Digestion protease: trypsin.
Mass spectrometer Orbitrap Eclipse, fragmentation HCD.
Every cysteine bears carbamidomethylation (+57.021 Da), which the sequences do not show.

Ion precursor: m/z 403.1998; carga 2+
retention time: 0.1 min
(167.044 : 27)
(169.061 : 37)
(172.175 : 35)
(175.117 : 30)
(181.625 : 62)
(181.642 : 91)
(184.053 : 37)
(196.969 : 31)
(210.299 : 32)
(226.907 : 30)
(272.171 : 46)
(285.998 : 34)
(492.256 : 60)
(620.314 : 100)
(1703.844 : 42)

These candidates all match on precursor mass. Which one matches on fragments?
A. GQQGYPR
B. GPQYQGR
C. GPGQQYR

GQQGYPR, candidate A. Matched ions (b and y): 4 for A, 1 for B and 1 for C.

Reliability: 0.99
Peaks accounted for:
y1: 175.117
y2: 272.171
y4: 492.256
y5: 620.314
b2-NH3: 169.061